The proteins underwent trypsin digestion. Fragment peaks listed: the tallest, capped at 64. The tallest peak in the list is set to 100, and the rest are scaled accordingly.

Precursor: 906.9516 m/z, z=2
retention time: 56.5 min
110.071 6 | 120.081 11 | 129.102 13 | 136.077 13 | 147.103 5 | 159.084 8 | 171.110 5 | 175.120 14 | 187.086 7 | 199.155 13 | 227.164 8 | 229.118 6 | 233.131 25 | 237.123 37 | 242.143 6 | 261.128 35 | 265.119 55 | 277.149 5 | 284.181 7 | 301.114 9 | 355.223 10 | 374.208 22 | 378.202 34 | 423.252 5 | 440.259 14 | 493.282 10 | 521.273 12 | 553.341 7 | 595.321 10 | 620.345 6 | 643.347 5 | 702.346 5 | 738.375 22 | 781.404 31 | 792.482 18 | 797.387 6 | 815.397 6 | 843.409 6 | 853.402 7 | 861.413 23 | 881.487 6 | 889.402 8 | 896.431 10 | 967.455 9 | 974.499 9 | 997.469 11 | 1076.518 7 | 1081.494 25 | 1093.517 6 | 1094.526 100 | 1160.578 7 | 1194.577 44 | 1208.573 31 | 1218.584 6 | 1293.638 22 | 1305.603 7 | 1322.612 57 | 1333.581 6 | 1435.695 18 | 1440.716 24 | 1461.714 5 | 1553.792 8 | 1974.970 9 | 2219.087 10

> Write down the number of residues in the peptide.
15 residues.

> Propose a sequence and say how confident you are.
TYLINNPTDWTATFR
Confidence: 99%

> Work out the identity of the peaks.
175.120 -> y1; 595.321 -> y5; 781.404 -> y6; 896.431 -> y7; 997.469 -> y8; 1094.526 -> y9; 1208.573 -> y10; 1322.612 -> y11; 1435.695 -> y12; 265.119 -> b2; 378.202 -> b3; 1218.584 -> b10; 1076.518 -> y9-H2O; 1305.603 -> y11-NH3; 702.346 -> b6-NH3; 237.123 -> a2; 120.081 -> imm F; 136.077 -> imm Y

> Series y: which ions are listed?
y1, y5, y6, y7, y8, y9, y10, y11 and y12.

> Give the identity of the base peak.
m/z 1094.526 is due to y9, that is, the last 9 residues (PTDWTATFR), charge 1+.

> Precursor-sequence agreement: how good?
m/z calculated: 906.9494. Resulting error: +2.4 ppm.